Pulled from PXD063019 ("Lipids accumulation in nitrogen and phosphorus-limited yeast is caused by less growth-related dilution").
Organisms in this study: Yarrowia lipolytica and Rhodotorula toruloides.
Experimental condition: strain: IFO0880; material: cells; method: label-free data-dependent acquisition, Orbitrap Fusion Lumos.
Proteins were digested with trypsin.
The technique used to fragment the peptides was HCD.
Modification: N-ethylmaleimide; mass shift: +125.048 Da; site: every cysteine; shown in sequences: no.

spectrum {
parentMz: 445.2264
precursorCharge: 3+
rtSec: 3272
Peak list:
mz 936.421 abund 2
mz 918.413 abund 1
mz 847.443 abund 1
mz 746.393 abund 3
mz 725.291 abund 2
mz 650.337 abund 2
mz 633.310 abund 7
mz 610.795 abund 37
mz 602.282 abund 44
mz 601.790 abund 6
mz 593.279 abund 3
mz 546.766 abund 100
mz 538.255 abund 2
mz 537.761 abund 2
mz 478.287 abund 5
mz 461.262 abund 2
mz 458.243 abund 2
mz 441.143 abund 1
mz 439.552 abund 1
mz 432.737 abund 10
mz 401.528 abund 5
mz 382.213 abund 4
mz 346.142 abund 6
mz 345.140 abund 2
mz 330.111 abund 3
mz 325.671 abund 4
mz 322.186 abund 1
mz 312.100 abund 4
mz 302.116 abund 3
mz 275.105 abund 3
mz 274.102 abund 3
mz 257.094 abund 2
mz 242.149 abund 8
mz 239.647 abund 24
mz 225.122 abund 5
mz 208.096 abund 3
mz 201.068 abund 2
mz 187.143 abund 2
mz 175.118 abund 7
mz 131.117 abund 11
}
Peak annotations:
mz,ion
175.118,y1+
478.287,y3+
239.647,y3++
650.337,y5+
325.671,y5++
382.213,y6++
432.737,y7++
546.766,y8++
610.795,y9++
242.149,b2+
461.262,y3-NH3+
633.310,y5-NH3+
746.393,y6-NH3+
847.443,y7-NH3+
537.761,y8-H2O++
538.255,y8-NH3++
601.790,y9-H2O++
602.282,y9-NH3++
225.122,b2-NH3+
439.552,precursor-NH3+++
302.116,CT-CO internal
312.100,CT-H2O internal
330.111,CT internal
Best match: LQCTLGDFRR
Estimated confidence: very high, 99%
Chemical formula: C57H92N18O17S
Precursor error: -2.6 ppm
Intensity explained: 85%
Bond coverage: 7 of 9
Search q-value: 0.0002